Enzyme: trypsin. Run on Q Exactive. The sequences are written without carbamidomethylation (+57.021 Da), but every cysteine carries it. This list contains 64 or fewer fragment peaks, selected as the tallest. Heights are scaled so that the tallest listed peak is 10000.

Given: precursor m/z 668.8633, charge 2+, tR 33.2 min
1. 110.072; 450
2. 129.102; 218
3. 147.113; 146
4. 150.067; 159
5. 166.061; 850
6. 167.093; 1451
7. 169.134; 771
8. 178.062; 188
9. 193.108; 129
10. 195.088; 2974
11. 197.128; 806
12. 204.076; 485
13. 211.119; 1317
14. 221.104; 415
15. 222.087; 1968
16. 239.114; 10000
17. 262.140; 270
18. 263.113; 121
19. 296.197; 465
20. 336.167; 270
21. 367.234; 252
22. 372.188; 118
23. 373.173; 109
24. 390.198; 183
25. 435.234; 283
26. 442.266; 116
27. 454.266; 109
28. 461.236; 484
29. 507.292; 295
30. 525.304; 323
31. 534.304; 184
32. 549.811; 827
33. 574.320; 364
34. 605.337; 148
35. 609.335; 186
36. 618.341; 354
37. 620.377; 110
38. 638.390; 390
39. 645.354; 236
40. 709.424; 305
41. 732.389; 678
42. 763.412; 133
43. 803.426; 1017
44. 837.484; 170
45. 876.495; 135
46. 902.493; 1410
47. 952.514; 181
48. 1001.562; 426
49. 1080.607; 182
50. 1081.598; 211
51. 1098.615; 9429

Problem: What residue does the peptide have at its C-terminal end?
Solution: It is lysine (K).

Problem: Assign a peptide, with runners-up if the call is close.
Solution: THPVVASALAQDK (high)

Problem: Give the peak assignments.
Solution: {"imm. H": 110.072, "y1-H2O": 129.102, "y1": 147.113, "PV-CO internal": 169.134, "PV internal": 197.128, "a2": 211.119, "b2-H2O": 221.104, "b2": 239.114, "y2": 262.140, "PVV internal": 296.197, "b3": 336.167, "PVVA internal": 367.234, "y3-H2O": 372.188, "y3-NH3": 373.173, "y3": 390.198, "b4": 435.234, "PVVAS internal": 454.266, "y4": 461.236, "PVVASA internal": 525.304, "b5": 534.304, "y11++": 549.811, "y5": 574.320, "b6": 605.337, "y12-H2O++": 609.335, "y12++": 618.341, "y6": 645.354, "y7": 732.389, "b8": 763.412, "y8": 803.426, "b9": 876.495, "y9": 902.493, "y10": 1001.562, "y11-H2O": 1080.607, "y11-NH3": 1081.598, "y11": 1098.615}

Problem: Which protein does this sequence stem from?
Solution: Carbonic anhydrase (F7D13_03315, A0ABX6EET7, Methylocystis rosea), residues 163 to 175; the same sequence is also encoded elsewhere (other genes: 1).

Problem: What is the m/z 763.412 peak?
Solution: Ion: b8. m/z: 763.412. Corresponds to the first 8 residues (THPVVASA), charge 1+.

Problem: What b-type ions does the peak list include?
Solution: b2, b3, b4, b5, b6, b8 and b9.

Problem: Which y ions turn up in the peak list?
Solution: y1, y2, y3, y4, y5, y6, y7, y8, y9, y10, y11 and y12.